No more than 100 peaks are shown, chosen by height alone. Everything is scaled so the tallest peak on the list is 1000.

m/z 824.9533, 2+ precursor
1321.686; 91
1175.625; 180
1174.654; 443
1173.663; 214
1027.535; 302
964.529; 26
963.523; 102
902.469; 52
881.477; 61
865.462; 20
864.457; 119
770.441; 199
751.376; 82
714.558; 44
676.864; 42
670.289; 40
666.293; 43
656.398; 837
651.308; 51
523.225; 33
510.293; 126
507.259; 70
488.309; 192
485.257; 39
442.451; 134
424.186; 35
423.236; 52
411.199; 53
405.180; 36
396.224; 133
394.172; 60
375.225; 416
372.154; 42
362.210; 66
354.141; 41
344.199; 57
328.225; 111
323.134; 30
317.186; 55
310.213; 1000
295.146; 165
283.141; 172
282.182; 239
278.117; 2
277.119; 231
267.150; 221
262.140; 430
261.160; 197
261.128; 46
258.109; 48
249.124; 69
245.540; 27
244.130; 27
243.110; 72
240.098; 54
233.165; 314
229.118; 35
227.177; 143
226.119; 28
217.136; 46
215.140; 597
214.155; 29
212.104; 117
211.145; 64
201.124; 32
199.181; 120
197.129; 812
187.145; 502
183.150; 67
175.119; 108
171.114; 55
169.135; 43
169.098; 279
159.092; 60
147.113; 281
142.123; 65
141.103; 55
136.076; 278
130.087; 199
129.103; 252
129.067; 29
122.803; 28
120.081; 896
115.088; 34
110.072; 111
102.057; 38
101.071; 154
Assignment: LTLFFEQNPAIIDK - confident
Modified residues: none
Theoretical neutral mass: 1647.8872 Da
Error: +2.9 ppm
Bond coverage: 9 of 13
What each peak is:
  101.07 immonium Q
  102.06 immonium E
  120.08 immonium F
  129.10 y1-H2O
  130.09 y1-NH3
  141.10 PA-CO internal
  147.11 y1
  169.10 PA internal
  187.15 a2
  197.13 b2-H2O
  199.18 II-CO internal
  201.12 ID-CO internal
  212.10 NP internal
  215.14 b2
  227.18 II internal
  229.12 ID internal
  233.17 LF-CO internal
  240.10 EQ-H2O internal
  243.11 QN internal
  244.13 y2-H2O
  249.12 FE-CO internal
  258.11 EQ internal
  261.16 LF internal
  262.14 y2
  267.15 FF-CO internal
  277.12 FE internal
  282.18 PAI internal
  283.14 NPA internal
  295.15 FF internal
  310.21 b3-H2O
  328.23 b3
  344.20 TLF-H2O internal
  354.14 EQN-H2O internal
  362.21 TLF internal
  372.15 EQN internal
  375.23 y3
  396.22 NPAI internal
  405.18 FEQ internal
  411.20 QNPA internal
  424.19 FFE internal
  488.31 y4
  510.29 PAIID internal
  656.40 y6
  770.44 y7
  881.48 y8-NH3
  1027.54 y9
  1321.69 y11

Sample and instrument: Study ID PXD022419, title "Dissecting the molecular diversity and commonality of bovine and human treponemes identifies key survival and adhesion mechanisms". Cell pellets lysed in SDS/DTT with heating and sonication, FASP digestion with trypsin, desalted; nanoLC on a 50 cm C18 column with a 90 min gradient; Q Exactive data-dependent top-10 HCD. Cleaved with trypsin. The experiment used Q Exactive as its mass spectrometer.